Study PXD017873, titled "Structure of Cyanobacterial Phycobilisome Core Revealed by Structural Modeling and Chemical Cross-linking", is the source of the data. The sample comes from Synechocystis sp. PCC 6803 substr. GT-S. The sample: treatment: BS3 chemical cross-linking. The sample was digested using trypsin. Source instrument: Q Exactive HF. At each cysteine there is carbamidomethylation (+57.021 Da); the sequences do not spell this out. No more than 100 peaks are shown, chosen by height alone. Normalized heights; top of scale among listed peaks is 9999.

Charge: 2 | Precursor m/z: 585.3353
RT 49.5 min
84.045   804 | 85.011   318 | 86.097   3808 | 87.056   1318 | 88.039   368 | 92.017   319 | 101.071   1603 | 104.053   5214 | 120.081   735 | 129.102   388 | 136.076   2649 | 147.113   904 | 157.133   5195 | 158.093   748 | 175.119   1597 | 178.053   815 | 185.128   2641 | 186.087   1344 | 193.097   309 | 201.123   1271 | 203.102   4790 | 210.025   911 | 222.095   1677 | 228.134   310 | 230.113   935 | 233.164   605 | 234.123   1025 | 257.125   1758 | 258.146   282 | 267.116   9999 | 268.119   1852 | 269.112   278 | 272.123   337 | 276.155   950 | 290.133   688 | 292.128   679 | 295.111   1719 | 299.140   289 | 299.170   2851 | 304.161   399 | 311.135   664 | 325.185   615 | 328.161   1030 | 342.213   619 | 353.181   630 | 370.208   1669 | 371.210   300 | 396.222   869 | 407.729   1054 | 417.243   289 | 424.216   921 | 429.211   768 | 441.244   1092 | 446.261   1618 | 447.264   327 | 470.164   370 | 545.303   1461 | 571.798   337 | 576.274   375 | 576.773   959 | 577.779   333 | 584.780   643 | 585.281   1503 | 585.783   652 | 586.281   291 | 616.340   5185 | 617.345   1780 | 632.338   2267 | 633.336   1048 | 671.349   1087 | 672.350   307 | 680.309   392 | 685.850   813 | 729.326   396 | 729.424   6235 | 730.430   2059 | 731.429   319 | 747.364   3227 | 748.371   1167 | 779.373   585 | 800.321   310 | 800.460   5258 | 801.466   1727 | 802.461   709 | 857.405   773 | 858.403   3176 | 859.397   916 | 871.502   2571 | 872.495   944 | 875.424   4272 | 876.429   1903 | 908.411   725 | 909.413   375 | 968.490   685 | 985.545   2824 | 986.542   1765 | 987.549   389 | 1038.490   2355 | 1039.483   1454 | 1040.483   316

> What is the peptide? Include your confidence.
ALNAALAQIER
Match confidence: 0.99

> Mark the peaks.
84.045: imm(E-H2O)
86.097: imm(L/I)
87.056: imm(N)
101.071: imm(Q)
157.133: a2+
158.093: y1-NH3+
175.119: y1+
185.128: b2+
257.125: int(NAA)
299.170: b3+
304.161: y2+
342.213: a4+
353.181: b4-NH3+
370.208: b4+
371.210: b4+ iso1
417.243: y3+
424.216: b5-NH3+
441.244: b5+
545.303: y4+
616.340: y5+
617.345: y5+ iso1
729.424: y6+
730.430: y6+ iso1
731.429: y6+ iso2
800.460: y7+
801.466: y7+ iso1
871.502: y8+
985.545: y9+
986.542: y9+ iso1
987.549: y9+ iso2
Probably co-isolated: MYQDWGLEK (2+, m/z 585.27): y1+ 147.113, y2+ 276.155, b2+ 295.111, y4+ 446.261, y5+ 632.338, y6+ 747.364, y7+ 875.424, y8+ 1038.490